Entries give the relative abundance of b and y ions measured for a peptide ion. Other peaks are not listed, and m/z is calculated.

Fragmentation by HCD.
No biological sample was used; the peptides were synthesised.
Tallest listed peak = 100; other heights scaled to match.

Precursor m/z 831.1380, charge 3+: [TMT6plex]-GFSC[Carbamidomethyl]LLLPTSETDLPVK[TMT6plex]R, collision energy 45
```
175.12:24 = y1
266.69:1 = y2++
287.19:15 = b1
364.75:7 = y4++
421.29:22 = y5++
434.26:19 = b2
521.29:27 = b3
529.33:2 = y7++
532.38:4 = y2
631.45:2 = y3
637.37:1 = y9++
681.32:100 = b4
728.50:18 = y4
736.42:3 = y11++
794.41:69 = b5
841.58:36 = y5
907.49:34 = b6
956.61:3 = y6
1020.57:7 = b7
1057.66:4 = y7
1186.70:2 = y8
1273.73:4 = y9
1374.78:3 = y10
1471.83:8 = y11
1584.92:1 = y12
```

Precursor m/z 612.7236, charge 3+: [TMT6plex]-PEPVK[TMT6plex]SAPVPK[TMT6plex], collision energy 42
```
376.28:30 = y1
456.27:24 = b2
473.33:100 = y2
505.33:9 = b5++
548.84:12 = b6++
553.32:5 = b3
584.36:24 = b7++
592.89:6 = y7++
632.89:4 = b8++
652.39:6 = b4
669.45:19 = y4
682.42:12 = b9++
690.95:19 = y9++
740.49:7 = y5
827.52:6 = y6
```

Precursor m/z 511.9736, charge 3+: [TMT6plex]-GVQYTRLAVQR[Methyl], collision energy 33
```
189.13:91 = y1
287.19:4 = b1
300.70:5 = y5++
317.19:12 = y2
378.75:4 = y6++
386.26:18 = b2
416.26:22 = y3
467.77:55 = b6++
487.30:64 = y4
510.80:9 = y8++
514.32:53 = b3
524.31:14 = b7++
559.83:31 = b8++
574.83:9 = y9++
600.38:58 = y5
609.36:66 = b9++
624.36:8 = y10++
673.39:100 = b10++
677.38:29 = b4
778.43:5 = b5
```

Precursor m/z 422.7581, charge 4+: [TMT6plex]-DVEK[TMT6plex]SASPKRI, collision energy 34
```
257.18:37 = y4++
300.70:12 = y5++
345.20:42 = b1
416.30:15 = y3
444.27:58 = b2
465.79:100 = b4++
509.30:93 = b5++
513.35:82 = y4
544.82:51 = b6++
558.36:11 = y8++
573.31:11 = b3
588.34:18 = b7++
600.38:31 = y5
622.88:5 = y9++
671.42:8 = y6
672.41:7 = y10++
758.45:9 = y7
```

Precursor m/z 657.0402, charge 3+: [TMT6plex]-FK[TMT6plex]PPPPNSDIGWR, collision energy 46
```
175.12:52 = y1
361.20:7 = y2
367.75:99 = b2++
377.24:60 = b1
416.28:38 = b3++
418.22:14 = y3
464.80:3 = b4++
472.73:3 = y8++
521.26:8 = y9++
531.30:100 = y4
569.79:1 = y10++
618.88:2 = b7++
646.33:5 = y5
719.91:3 = b9++
733.36:7 = y6
734.50:11 = b2
831.55:1 = b3
847.41:9 = y7
944.46:25 = y8
1041.51:17 = y9
1138.56:9 = y10
1235.62:10 = y11
```

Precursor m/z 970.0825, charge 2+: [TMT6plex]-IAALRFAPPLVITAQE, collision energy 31
```
276.12:26 = y2
343.25:13 = b1
347.16:10 = y3
414.29:5 = b2
448.20:11 = y4
485.33:4 = b3
535.34:4 = b8++
561.29:7 = y5
583.87:4 = b9++
598.41:3 = b4
640.41:30 = b10++
660.36:2 = y6
689.94:100 = b11++
746.48:89 = b12++
754.51:3 = b5
797.01:79 = b13++
832.53:30 = b14++
870.49:1 = y8
896.56:34 = b15++
901.58:3 = b6
967.55:20 = y9
972.62:31 = b7
1069.67:2 = b8
1279.81:5 = b10
1378.88:10 = b11
1491.96:7 = b12
1593.01:1 = b13
1596.91:2 = y15
1664.05:2 = b14
```

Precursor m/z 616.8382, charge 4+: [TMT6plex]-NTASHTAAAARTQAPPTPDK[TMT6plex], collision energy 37
```
294.68:32 = y3++
370.70:30 = b5++
376.28:46 = y1
421.22:36 = b6++
442.26:39 = y6++
445.26:8 = b2
456.74:11 = b7++
461.58:3 = b12+++
491.30:20 = y2
492.26:9 = b8++
504.27:14 = b13+++
516.30:21 = b3
527.95:29 = b14+++
560.30:3 = b15+++
563.30:4 = b10++
588.36:100 = y3
603.33:59 = b4
670.38:6 = y10++
689.40:16 = y4
705.90:9 = y11++
740.39:4 = b5
741.42:18 = y12++
755.90:32 = b13++
776.94:33 = y13++
786.46:23 = y5
791.42:77 = b14++
812.45:47 = y14++
862.98:37 = y15++
883.51:14 = y6
938.99:7 = b17++
```

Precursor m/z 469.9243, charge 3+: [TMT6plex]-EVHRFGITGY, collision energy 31
```
182.08:80 = y1
239.10:41 = y2
298.17:4 = b3++
340.15:5 = y3
359.21:12 = b1
376.22:14 = b4++
449.76:5 = b5++
458.28:12 = b2
478.27:76 = b6++
534.81:51 = b7++
585.34:39 = b8++
595.34:9 = b3
613.85:100 = b9++
813.43:4 = y7
955.53:3 = b6
```

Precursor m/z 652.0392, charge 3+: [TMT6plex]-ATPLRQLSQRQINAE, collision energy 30
```
148.06:31 = y1
219.10:45 = y2
301.21:15 = b1
333.14:23 = y3
384.75:100 = b5++
402.26:34 = b2
448.78:20 = b6++
505.32:27 = b7++
548.84:19 = b8++
612.39:24 = b4
612.87:27 = b9++
690.92:25 = b10++
776.93:17 = y13++
827.46:13 = y14++
896.55:7 = b6
945.47:11 = y8
1058.56:10 = y9
1186.62:18 = y10
```

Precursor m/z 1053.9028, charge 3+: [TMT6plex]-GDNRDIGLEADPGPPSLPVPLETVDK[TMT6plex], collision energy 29
```
376.28:16 = y1
394.20:5 = b5++
402.22:8 = b2
491.30:7 = y2
515.80:8 = y7++
535.79:1 = b8++
590.37:4 = y3
600.31:6 = b9++
613.86:2 = y9++
635.83:2 = b10++
691.42:8 = y4
693.35:100 = b11++
741.87:2 = b12++
770.38:9 = b13++
787.39:3 = b5
810.97:11 = y13++
818.91:6 = b14++
820.46:6 = y5
867.44:2 = b15++
888.01:7 = y15++
900.47:1 = b6
910.95:10 = b16++
933.55:3 = y6
967.49:11 = b17++
1016.02:3 = b18++
1030.60:38 = y7
1065.56:7 = b19++
1070.58:1 = b8
1129.67:3 = y8
1199.62:3 = b9
1226.72:34 = y9
1270.66:2 = b10
1339.80:2 = y10
1379.74:1 = y24++
1385.69:36 = b11
1392.72:1 = b25++
1426.84:2 = y11
1523.89:5 = y12
1539.76:7 = b13
1620.94:3 = y13
1677.96:1 = y14
1775.02:15 = y15
1933.98:2 = b17
```

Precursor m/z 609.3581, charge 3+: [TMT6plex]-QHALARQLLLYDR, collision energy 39
```
175.12:100 = y1
248.15:25 = b2++
283.67:23 = b3++
290.15:5 = y2
340.21:9 = b4++
358.23:21 = b1
375.73:4 = b5++
453.21:10 = y3
453.78:22 = b6++
495.29:24 = b2
517.81:10 = b7++
566.32:24 = b3
574.35:23 = b8++
630.89:32 = b9++
666.39:6 = y11++
679.38:21 = y5
687.43:16 = b10++
734.92:14 = y12++
750.45:5 = b5
768.96:3 = b11++
792.46:11 = y6
826.48:22 = b12++
920.52:9 = y7
```

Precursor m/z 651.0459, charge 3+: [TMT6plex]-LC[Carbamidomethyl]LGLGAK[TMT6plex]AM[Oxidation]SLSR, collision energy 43
```
175.12:100 = y1
262.15:15 = y2
343.25:75 = b1
375.24:36 = y3
462.27:25 = y4
503.28:56 = b2
616.37:26 = b3
636.40:46 = b8++
668.38:2 = y11++
671.92:18 = b9++
673.39:46 = b4
745.44:2 = b10++
786.47:14 = b5
788.95:2 = b11++
804.94:1 = y13++
843.50:16 = b6
845.49:4 = b12++
914.53:11 = b7
1271.79:8 = b8
```

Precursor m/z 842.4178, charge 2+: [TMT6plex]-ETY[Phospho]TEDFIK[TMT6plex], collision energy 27
```
359.21:41 = b1
376.28:73 = y1
460.26:12 = b2
489.36:18 = y2
636.43:100 = y3
703.29:9 = b3
751.46:15 = y4
804.34:6 = b4
880.50:9 = y5
933.38:15 = b5
981.55:10 = y6
1048.41:83 = b6
1195.48:13 = b7
1224.58:7 = y7
1308.56:30 = b8
1325.62:22 = y8
```

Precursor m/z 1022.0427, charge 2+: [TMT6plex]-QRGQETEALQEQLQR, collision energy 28
```
175.12:100 = y1
303.18:14 = y2
358.23:18 = b1
416.26:12 = y3
514.33:29 = b2
544.32:60 = y4
565.29:15 = b8++
571.35:6 = b3
621.84:13 = b9++
673.36:7 = y5
685.86:22 = b10++
699.41:6 = b4
750.39:41 = b11++
801.42:17 = y6
814.42:50 = b12++
828.45:38 = b5
843.43:13 = y14++
870.96:25 = b13++
914.51:9 = y7
934.99:43 = b14++
985.54:63 = y8
1058.54:47 = b7
1114.59:12 = y9
1129.58:11 = b8
1215.63:52 = y10
1242.66:16 = b9
1344.68:9 = y11
1370.72:17 = b10
1472.73:12 = y12
1499.77:43 = b11
1529.76:51 = y13
1627.82:11 = b12
1740.91:12 = b13
1868.97:38 = b14
```